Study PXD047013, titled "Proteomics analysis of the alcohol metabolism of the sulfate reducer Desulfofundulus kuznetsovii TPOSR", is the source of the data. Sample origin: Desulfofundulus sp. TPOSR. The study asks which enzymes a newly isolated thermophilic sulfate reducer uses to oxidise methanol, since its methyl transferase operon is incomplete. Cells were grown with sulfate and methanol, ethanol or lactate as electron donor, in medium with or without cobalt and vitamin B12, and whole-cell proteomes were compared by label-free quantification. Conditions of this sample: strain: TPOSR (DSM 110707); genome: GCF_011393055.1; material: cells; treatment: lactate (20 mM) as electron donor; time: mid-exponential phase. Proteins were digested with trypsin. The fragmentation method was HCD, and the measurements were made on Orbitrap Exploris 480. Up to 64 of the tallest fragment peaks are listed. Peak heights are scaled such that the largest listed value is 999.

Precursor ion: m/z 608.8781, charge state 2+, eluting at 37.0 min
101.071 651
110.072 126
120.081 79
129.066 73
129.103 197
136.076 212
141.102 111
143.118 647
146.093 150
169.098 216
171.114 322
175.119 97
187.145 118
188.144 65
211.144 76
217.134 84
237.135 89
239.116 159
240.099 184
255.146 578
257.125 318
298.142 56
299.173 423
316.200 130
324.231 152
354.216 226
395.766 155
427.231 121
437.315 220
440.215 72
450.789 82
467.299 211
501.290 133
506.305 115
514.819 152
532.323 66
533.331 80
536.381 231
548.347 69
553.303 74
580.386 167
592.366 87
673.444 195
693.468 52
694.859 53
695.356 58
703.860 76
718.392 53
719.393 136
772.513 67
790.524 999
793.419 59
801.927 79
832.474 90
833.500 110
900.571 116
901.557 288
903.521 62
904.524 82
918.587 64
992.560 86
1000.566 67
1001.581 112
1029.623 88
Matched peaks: {"790.52": "y7", "101.07": "Q immonium", "143.12": "a2", "255.15": "y2", "299.17": "b3", "171.11": "b2", "257.13": "internal QQ", "901.56": "y8-NH3", "536.38": "internal PLLLV", "354.22": "y3", "437.32": "internal PLLL", "467.30": "y4", "673.44": "internal PLLLVH", "580.39": "y5", "395.77": "y7++", "324.23": "internal PLL", "110.07": "H immonium", "427.23": "b4", "237.14": "y2-H2O", "1029.62": "y9-NH3", "211.14": "internal PL", "918.59": "y8", "693.47": "y6"}
Best match: GLQQPLLLVHV, 0.99
Molecular formula: C57H97N15O14
Calculated mass: 1215.7339 Da
Precursor error: +6.3 ppm
Matched intensity: 61%
Backbone bonds with an ion: 8 of 10
Protein match: CRISPR-associated protein, Csh2 family (SAMN02745219_03416, A0A1M6MEL9)
Location: 220-230
Neutral mass: 1215.742 Da